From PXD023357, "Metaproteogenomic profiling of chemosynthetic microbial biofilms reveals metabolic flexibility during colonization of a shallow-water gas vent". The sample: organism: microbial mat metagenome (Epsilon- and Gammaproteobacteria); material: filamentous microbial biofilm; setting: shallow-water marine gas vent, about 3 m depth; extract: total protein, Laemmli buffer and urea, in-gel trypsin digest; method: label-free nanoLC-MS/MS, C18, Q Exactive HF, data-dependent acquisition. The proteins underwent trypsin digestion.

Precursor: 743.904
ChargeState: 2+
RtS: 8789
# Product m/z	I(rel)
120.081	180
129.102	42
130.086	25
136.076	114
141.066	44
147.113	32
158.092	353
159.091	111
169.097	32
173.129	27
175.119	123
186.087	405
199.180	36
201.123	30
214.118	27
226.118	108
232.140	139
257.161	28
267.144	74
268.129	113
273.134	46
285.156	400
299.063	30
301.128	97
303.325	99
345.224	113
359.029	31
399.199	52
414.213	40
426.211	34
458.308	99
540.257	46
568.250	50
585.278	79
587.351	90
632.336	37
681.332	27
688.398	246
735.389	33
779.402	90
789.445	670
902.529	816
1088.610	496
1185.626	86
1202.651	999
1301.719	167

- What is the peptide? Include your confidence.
  NAVNWLTTELLGR
Match probability: 99%
Other contenders: none

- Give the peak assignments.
  158.092 (a2), 159.091 (W immonium), 175.119 (y1), 186.087 (b2), 214.118 (internal-VN), 232.140 (y2), 257.161 (a3), 267.144 (b3-H2O), 268.129 (b3-NH3), 273.134 (internal-NW-CO), 285.156 (b3), 301.128 (internal-NW), 345.224 (y3), 399.199 (b4), 414.213 (internal-NWL), 458.308 (y4), 568.250 (b5-NH3), 585.278 (b5), 587.351 (y5), 681.332 (b6-NH3), 688.398 (y6), 735.389 (prec-NH3²⁺), 789.445 (y7), 902.529 (y8), 1088.610 (y9), 1185.626 (y10-NH3), 1202.651 (y10), 1301.719 (y11)

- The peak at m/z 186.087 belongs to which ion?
  It is b2 at m/z 186.087: the first 2 residues (NA), charge 1+.

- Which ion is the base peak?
  Peak m/z 1202.651 -> y10: the last 10 residues (NWLTTELLGR), charge 1+.

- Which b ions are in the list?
  b2, b3, b4 and b5.